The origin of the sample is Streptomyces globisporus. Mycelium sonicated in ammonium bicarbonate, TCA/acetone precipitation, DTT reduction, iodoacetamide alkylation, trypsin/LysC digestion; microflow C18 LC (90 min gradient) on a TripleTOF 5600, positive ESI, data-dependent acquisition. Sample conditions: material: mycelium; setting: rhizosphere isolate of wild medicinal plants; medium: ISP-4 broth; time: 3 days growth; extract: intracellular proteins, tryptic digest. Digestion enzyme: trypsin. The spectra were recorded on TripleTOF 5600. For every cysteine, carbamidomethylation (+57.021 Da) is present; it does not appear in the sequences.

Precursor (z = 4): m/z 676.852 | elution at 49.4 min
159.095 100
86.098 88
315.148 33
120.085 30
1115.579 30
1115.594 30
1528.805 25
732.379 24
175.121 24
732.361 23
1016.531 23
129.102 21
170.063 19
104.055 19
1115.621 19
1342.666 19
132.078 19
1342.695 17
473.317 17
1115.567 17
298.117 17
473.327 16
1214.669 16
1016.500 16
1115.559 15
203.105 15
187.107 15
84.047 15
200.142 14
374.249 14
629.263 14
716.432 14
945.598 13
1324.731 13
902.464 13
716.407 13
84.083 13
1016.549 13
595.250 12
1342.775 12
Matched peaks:
- y1, 175.121
- y3, 374.249
- y4, 473.317
- y6, 716.407
- y8, 1016.531
- y9, 1115.594
- y10, 1214.669
- y12, 1528.805
- b6, 732.361
- y11-H2O, 1324.731
- imm. L/I, 86.098
- imm. M, 104.055
Candidates, best first:
#1 NQKVDFIEAMWQVVNWQDVAKR [0.90]
Modified residues: none; Bonds covered: 9 of 21; Order not shown by the fragments: N1-F6, I7-M10, W11-Q12, N15-W16, Q17-D18, A20-K21